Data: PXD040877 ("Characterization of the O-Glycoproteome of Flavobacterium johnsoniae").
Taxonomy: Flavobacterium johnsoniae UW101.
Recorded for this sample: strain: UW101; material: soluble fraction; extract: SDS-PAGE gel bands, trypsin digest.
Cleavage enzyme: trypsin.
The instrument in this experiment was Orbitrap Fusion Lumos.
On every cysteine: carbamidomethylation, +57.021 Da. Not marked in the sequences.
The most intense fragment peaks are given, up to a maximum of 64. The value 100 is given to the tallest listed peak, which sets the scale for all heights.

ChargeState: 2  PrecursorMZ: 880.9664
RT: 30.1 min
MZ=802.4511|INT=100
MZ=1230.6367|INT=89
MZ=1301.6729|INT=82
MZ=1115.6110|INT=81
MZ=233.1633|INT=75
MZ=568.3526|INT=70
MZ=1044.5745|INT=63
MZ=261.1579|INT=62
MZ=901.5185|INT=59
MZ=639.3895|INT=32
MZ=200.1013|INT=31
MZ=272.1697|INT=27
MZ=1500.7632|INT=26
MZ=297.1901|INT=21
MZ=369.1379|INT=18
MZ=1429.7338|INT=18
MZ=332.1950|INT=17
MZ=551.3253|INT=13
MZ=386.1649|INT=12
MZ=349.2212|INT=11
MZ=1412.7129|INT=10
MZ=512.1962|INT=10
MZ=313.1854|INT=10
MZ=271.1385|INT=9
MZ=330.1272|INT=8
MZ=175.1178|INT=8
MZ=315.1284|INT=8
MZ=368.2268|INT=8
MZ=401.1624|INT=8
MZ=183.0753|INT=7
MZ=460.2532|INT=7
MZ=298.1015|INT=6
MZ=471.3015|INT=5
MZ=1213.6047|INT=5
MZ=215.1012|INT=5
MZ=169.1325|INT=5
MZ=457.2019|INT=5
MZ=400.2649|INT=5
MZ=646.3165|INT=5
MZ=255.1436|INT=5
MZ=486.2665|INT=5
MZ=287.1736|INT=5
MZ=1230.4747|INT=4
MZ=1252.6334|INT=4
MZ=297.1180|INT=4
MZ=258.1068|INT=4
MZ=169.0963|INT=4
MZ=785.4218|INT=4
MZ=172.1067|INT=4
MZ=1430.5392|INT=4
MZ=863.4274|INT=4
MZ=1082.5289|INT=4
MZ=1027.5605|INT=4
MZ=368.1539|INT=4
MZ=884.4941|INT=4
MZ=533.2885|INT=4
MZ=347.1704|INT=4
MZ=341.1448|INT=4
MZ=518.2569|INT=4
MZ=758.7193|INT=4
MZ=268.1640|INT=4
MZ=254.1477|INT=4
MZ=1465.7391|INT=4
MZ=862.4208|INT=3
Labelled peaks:
175.1178: y1 +R
272.1697: y2 +P
400.2649: y3 +K
471.3015: y4 +A
568.3526: y5 +P
639.3895: y6 +A
802.4511: y7 +Y
901.5185: y8 +V
1044.5745: y9 +E(me)
1115.6110: y10 +A
1230.6367: y11 +D
1301.6729: y12 +A
1429.7338: y13 +Q
1500.7632: y14 +A
261.1579: b2 +FL
332.1950: b3 +A
460.2532: b4 +Q
646.3165: b6 +AD
255.1436: y2-17
551.3253: y5-17
785.4218: y7-17
884.4941: y8-17
1027.5605: y9-17
1213.6047: y11-17
1412.7129: y13-17
233.1633: a2
169.0963: internal AP
172.1067: internal AQ-28
200.1013: internal AQ
215.1012: internal AE(me)
258.1068: internal ADA
271.1385: internal AQA
297.1901: internal PAK
313.1854: internal LAQ
315.1284: internal QAD
330.1272: internal DAE(me)
368.2268: internal APAK
386.1649: internal AQAD
401.1624: internal ADAE(me)
Plausible peptides: {"FLAQADAE(me)VYAPAKPR": "90%"}
Mods: methylation on E8 | Monoisotopic mass: 1759.9257 Da | Share of listed intensity explained: 88% | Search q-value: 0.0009 | Source protein: RagB/SusD domain protein (Fjoh_4815, A5FAF6) | Location: 166-181 | Protein's organism: Flavobacterium johnsoniae | Measured neutral mass: 1759.918 Da | Residues whose order the peaks leave open: F1-L2